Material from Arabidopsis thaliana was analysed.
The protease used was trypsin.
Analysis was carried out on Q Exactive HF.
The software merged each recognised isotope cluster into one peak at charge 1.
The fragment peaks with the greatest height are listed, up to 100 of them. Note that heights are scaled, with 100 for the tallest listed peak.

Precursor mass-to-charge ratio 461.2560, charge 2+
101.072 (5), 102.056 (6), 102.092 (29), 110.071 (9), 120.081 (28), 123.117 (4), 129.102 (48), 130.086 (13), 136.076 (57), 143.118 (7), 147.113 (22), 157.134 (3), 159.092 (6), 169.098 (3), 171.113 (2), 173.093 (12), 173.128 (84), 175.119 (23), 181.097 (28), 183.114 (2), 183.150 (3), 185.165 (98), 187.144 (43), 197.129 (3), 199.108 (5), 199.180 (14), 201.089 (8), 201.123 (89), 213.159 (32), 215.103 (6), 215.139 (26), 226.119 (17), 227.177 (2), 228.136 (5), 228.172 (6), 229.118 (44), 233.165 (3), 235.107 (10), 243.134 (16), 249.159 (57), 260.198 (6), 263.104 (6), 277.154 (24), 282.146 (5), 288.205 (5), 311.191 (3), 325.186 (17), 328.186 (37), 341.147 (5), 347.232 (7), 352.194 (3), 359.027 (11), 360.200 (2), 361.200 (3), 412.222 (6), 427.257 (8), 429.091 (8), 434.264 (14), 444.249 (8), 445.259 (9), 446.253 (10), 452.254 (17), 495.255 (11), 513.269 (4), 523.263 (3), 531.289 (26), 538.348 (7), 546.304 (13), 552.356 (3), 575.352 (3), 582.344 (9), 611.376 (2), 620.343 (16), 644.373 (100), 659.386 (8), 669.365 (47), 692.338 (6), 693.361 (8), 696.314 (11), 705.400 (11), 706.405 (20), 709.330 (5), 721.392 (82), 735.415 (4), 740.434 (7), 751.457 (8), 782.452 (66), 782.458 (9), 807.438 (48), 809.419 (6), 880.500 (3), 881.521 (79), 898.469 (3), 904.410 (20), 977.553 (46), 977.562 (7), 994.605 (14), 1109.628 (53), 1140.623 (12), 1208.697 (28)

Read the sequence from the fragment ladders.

Neutral precursor mass: 920.497 Da, from m/z 461.2560 at charge 2+.

Here is the y series, read from the C-terminus and starting from water plus a proton (19.018):
y1 147.113: +128.095 = K
y2 260.198: +113.085 = L/I
y3 347.232: +87.034 = S
y4 434.264: +87.032 = S
y5 620.343: +186.079 = W
y6 721.392: +101.049 = T
End of the y ladder to MH+: 200.11 = a gap that fits L/I + S, or T + V (order open)

From these steps alone: (200.11 Da)TWSSLK. L = Leu or Ile.

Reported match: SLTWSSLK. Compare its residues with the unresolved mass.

The gap of 200.11 is SL, calculated 200.116.
The peptide's calculated mass is 920.497 Da.

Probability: 0.99
Peaks accounted for: y1-H2O 129.10, y1-NH3 130.09, y1 147.11, imm(W) 159.09, a2 173.13, b2-H2O 183.11, b2 201.12, y2 260.20, y3 347.23, y6-H2O^2+ 352.19, y6^2+ 361.20, y4 434.26, parent-H2O^2+ 452.25, y5 620.34, y6 721.39